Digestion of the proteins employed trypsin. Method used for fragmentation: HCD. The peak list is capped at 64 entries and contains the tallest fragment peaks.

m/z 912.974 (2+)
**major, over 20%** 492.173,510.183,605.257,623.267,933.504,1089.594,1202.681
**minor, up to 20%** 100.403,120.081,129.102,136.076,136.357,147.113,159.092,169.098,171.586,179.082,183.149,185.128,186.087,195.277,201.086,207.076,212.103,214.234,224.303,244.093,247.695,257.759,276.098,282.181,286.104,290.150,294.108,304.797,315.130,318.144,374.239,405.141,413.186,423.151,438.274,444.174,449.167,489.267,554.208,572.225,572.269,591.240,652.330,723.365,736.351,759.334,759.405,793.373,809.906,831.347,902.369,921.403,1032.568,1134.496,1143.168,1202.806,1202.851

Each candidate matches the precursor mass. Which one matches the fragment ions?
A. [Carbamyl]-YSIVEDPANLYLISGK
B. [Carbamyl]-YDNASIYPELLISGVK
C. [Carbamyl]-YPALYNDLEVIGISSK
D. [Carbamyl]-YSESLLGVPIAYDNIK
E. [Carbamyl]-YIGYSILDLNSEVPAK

Answer: D

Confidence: firm
Peak assignments: y8 = 933.504, b5-H2O = 605.257, b4-H2O = 492.173, y10 = 1089.594, b4 = 510.183, y11 = 1202.681, b5 = 623.267, b3-H2O = 405.141, b7 = 793.373, internal-PIA = 282.181, b3 = 423.151, imm(Y) = 136.076, y9 = 1032.568, b6 = 736.351, y6 = 723.365, y3 = 374.239, b1 = 207.076, b2-H2O = 276.098, a1 = 179.082, y4 = 489.267, y5 = 652.330, b2 = 294.108, internal-IA = 185.128, y1 = 147.113, y1-H2O = 129.102